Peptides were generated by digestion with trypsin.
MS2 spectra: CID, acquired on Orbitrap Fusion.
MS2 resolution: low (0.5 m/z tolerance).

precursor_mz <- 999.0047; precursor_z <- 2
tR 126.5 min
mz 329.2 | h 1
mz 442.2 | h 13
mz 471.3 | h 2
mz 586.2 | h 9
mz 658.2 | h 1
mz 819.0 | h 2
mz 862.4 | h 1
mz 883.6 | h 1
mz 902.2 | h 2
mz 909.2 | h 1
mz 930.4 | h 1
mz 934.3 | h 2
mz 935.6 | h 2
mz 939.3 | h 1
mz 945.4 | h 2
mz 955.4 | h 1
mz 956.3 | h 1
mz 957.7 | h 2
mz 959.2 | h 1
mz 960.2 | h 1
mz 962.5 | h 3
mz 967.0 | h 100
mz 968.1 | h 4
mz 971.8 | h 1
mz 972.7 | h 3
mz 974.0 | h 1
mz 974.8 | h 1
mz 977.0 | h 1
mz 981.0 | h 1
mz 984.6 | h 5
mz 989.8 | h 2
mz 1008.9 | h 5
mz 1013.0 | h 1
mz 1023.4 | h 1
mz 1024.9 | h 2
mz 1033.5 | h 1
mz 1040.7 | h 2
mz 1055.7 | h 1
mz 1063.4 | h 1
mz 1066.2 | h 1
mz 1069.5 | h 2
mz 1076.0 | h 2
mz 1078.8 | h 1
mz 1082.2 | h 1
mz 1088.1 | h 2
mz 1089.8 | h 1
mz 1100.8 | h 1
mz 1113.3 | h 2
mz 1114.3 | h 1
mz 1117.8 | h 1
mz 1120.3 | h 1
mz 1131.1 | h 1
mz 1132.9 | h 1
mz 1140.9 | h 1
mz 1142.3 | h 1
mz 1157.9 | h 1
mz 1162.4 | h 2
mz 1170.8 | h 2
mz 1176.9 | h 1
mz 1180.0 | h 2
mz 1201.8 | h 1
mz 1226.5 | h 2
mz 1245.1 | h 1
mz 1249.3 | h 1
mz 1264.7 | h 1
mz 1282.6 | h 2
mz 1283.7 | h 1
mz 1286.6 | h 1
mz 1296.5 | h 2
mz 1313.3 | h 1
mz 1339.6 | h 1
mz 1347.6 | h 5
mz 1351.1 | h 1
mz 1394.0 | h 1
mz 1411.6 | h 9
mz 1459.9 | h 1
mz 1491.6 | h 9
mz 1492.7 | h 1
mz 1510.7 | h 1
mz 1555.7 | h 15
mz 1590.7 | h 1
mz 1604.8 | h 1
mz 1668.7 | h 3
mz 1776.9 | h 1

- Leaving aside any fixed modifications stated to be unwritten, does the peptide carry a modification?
  Yes, as follows: a TMT 6/10/11-plex tag on the N-terminus and oxidation on M4.

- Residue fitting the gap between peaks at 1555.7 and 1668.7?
  Gap: 113.0 | Match: leucine or isoleucine (L/I) | Residue mass: 113.1

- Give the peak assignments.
  y4 (442.2); y12 (1411.6); b3 (586.2); b11 (1555.7); b12 (1668.7)

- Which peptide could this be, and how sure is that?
  [TMT6plex]-IQDM[Oxidation]SGWYLTDLPGR
Estimated probability: 99%

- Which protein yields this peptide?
  Laminin subunit alpha-2 (LAMA2, P24043), residues 537 to 551.